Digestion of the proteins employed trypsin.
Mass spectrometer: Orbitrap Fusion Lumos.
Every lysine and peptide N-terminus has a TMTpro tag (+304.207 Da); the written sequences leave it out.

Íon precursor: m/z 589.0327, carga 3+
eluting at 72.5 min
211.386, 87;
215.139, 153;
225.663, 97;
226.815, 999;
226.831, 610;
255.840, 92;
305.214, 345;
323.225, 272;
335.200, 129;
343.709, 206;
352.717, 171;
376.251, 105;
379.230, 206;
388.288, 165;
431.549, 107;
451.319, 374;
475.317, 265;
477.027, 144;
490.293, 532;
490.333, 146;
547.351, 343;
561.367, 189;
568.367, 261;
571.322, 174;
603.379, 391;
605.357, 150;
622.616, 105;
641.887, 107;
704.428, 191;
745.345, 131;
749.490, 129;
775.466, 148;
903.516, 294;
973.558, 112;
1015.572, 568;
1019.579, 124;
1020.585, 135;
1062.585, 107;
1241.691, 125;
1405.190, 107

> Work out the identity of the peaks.
b2 490.293, b3 603.379, intact tag 305.214, b6 903.516, b4 704.428, b5 775.466, y4 749.490, b1 376.251

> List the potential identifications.
ANLTAQINKLA
Certainty: firm, 99%

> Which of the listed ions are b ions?
b1, b2, b3, b4, b5 and b6.

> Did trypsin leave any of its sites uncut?
Yes: after K9 (1 in all).